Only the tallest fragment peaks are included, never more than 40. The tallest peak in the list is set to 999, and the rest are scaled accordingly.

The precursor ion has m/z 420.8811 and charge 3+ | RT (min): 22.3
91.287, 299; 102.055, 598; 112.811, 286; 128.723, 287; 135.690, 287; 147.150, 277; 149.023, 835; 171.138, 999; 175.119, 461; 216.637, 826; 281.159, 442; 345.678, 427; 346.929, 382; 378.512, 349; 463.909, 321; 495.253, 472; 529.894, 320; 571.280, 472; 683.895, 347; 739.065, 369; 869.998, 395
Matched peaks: y1 at 175.119, y3^2+ at 216.637, y4^2+ at 281.159, y5^2+ at 345.678, y8^2+ at 495.253, b5 at 571.280, immonium E at 102.055
Peptide: RDAVEEETRR
Certainty: 0.99
Modifications: none; Chemical formula: C49H85N19O20; Calculated monoisotopic mass: 1259.6218 Da; Cleavages seen: 5 of 9; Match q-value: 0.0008; Measured neutral mass: 1259.621 Da

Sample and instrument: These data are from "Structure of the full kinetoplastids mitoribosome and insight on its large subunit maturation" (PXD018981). Species listed for the study: Leishmania tarentolae and Trypanosoma cruzi cruzi. Protease: trypsin. Recorded on Q Exactive.